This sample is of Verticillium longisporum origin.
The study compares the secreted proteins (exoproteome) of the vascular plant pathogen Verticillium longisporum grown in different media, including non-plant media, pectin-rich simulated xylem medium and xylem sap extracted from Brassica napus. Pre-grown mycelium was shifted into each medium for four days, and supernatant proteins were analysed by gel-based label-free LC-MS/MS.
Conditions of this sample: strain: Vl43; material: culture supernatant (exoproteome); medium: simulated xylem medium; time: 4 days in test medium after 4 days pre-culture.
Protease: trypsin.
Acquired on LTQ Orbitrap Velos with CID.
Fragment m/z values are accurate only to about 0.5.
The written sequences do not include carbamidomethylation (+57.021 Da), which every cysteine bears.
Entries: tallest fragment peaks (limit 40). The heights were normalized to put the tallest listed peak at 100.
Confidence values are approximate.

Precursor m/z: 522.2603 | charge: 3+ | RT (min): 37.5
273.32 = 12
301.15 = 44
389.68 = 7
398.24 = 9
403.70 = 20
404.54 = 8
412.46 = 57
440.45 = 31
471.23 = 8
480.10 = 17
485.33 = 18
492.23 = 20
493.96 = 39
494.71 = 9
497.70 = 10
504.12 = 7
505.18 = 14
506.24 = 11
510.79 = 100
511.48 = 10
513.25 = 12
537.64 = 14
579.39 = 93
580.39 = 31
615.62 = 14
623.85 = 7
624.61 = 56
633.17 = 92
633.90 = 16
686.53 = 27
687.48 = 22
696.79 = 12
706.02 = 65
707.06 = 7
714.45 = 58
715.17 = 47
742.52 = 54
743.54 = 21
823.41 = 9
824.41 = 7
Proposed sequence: HYGTINHYSFGIR
Estimated probability: 0.99
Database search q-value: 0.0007
Residues whose order the peaks leave open: G3-I5, F10-R13
Fragment annotation: 492.23 (y4) | 579.39 (y5) | 742.52 (y6) | 440.45 (y7++) | 497.70 (y8++) | 633.17 (y11++) | 714.45 (y12++) | 301.15 (b2) | 686.53 (b6) | 823.41 (b7) | 412.46 (b7++) | 493.96 (b8++) | 537.64 (b9++) | 623.85 (y11-H2O++) | 273.32 (a2) | 580.39 (y5 isotope) | 743.54 (y6 isotope)